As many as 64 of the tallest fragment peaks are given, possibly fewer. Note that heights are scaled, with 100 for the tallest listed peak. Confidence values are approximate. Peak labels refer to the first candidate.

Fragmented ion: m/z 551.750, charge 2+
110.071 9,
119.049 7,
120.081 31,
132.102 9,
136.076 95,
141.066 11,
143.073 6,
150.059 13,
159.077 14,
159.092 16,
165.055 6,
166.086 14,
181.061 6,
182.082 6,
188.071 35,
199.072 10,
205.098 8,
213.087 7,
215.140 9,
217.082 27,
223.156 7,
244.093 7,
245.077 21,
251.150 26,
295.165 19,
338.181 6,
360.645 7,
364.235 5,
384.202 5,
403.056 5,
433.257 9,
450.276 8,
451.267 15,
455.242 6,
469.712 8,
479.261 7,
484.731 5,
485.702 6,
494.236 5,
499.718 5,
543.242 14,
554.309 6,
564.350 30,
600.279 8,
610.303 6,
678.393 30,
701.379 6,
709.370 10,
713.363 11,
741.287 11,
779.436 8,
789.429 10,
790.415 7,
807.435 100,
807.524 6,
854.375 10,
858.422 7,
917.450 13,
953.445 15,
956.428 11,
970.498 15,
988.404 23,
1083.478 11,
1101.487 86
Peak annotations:
a2 217.082
b2 245.077
b8 953.445
precursor-NH3++ 543.242
y1 150.059
b6 741.287
y6-H2O 709.370
b7 854.375
Imm-H 110.071
y7 858.422
y8++ 494.236
Possible identities:
* DEMDLHLVM, probability 0.90
Molecular formula: C46H75N11O16S2; Calculated monoisotopic mass: 1101.4835 Da; Matched intensity: 15%; Cleavages seen: 5 of 8; Source protein: E3 ubiquitin-protein ligase ZNRF2 (ZNRF2, Q8NHG8); Measured neutral mass: 1101.485 Da
Probable second peptide in the scan: GEDTFVHIW [z=2] - y1 205.098, y3 455.242, y4 554.309, y5 701.379, y7 917.450

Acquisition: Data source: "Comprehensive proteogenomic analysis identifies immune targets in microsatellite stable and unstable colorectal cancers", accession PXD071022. The specimen is from Homo sapiens. Experimental condition: material: primary tumor tissue (large intestine); clinical group: colorectal adenocarcinoma; extract: HLA class I peptides (W6/32 immunoprecipitation). Sample preparation did not include digestion with a protease. Mass spectrometer used: Orbitrap Ascend.